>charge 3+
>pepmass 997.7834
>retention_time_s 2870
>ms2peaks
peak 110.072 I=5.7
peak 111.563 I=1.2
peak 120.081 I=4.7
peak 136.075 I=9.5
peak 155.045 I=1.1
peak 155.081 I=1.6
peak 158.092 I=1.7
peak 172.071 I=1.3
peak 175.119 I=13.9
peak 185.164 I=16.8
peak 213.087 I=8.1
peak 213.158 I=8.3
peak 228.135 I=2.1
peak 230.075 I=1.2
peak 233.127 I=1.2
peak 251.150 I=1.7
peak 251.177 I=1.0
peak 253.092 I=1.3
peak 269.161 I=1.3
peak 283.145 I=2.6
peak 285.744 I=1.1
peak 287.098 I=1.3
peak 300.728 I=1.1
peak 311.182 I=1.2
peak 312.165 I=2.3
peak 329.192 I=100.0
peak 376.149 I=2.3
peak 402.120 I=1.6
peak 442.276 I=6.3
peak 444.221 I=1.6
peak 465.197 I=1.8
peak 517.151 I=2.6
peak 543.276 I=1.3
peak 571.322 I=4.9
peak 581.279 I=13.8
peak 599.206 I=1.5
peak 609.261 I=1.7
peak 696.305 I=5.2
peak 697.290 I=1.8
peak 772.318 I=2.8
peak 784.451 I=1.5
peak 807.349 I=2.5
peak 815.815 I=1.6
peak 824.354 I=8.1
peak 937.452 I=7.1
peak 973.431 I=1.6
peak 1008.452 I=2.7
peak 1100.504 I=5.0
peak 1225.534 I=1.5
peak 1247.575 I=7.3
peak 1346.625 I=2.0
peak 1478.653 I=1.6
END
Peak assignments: y1 at 175.119 | y3 at 329.192 | y4 at 444.221 | y5 at 581.279 | y6 at 696.305 | y7 at 824.354 | y8 at 937.452 | y9 at 1100.504 | y10 at 1247.575 | y11 at 1346.625 | y17²⁺ at 1008.452 | b2 at 213.158 | y1-NH3 at 158.092 | y3-H2O at 311.182 | y3-NH3 at 312.165 | y7-NH3 at 807.349 | a2 at 185.164 | internal-PG at 155.081 | internal-NG at 172.071 | internal-DP at 213.087 | internal-LN at 228.135 | internal-DN at 230.075 | internal-DH at 253.092 | internal-NGD at 287.098 | H immonium at 110.072 | F immonium at 120.081 | Y immonium at 136.075
Leading candidate: VLNGDDDVFAHTDNMVFYLQDHDPGR at M+1
How sure: 85%
Modified residues: none; Bonds covered: 12 of 25; Species: Homo sapiens; Measured neutral mass: 2990.328 Da (M+1 peak); Residues the ladder does not order: V1-L2, N3-F9, A10-M15, P24-G25

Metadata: Sample organism: Homo sapiens. Spectra were acquired by HCD fragmentation.